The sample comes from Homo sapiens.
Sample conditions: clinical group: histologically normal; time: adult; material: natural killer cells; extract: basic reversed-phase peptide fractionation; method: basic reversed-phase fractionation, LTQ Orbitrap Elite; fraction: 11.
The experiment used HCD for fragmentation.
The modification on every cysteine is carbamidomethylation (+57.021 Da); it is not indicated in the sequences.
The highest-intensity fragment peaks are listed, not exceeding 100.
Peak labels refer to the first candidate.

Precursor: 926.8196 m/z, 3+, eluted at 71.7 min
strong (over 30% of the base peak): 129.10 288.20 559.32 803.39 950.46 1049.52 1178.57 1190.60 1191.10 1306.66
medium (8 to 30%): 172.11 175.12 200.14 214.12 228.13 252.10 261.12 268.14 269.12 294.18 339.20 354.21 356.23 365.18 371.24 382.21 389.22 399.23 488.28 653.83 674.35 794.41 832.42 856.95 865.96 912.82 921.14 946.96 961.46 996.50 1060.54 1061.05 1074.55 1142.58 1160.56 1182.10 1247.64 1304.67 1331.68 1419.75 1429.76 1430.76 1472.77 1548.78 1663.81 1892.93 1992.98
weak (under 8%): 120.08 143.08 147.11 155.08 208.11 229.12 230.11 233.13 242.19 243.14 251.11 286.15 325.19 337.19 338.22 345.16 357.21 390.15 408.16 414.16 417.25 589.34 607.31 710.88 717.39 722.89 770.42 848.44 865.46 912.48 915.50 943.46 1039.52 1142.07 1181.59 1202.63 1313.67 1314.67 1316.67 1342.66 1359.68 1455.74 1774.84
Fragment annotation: 175.12 [y1]; 288.20 [y2]; 417.25 [y3]; 488.28 [y4]; 559.32 [y5]; 674.35 [y6]; 803.39 [y7]; 950.46 [y8]; 1049.52 [y9]; 1178.57 [y10]; 1306.66 [y11]; 653.83 [y11++]; 1419.75 [y12]; 1548.78 [y13]; 1663.81 [y14]; 832.42 [y14++]; 1892.93 [y16]; 946.96 [y16++]; 996.50 [y17++]; 1060.54 [y18++]; 1142.07 [y19++]; 1190.60 [y20++]; 172.11 [b1]; 286.15 [b2]; 399.23 [b3]; 1359.68 [b11]; 1472.77 [b12]; 865.46 [b14++]; 1181.59 [b20++]; 1160.56 [y10-H2O]; 1774.84 [y15-NH3]; 1182.10 [y20-NH3++]; 268.14 [b2-H2O]; 269.12 [b2-NH3]; 382.21 [b3-NH3]; 770.42 [b6-NH3]; 607.31 [b10-NH3++]; 1342.66 [b11-NH3]; 1455.74 [b12-NH3]; 856.95 [b14-NH3++]; 371.24 [a3]; 921.14 [p-NH3+++]; 143.08 [int(AA)]; 200.14 [int(NL-CO)]; 228.13 [int(NL)]; 229.12 [int(EV)]; 230.11 [int(TQ)]; 233.13 [int(PY-CO)]; 242.19 [int(LK)]; 261.12 [int(PY)]; 325.19 [int(NLP)]; 339.20 [int(KEV-H2O)]; 357.21 [int(KEV)]; 389.22 [int(PYK)]; 589.34 [int(PYKVT)]; 717.39 [int(PYKVTQ)]; 120.08 [imm(F)]; 865.96 [b14++ isotope]; 1061.05 [y18++ isotope]; 1191.10 [y20++ isotope]
Possible identities:
  (carb)-KNLPYKVTQDELKEVFEDAAEIR | 0.99
Mods: carbamylation on the N-terminus
Formula: C123H196N32O41
Calculated mass: 2777.4236 Da
Error: +4.8 ppm
Cleavages seen: 21 of 22
Neutral mass: 2777.437 Da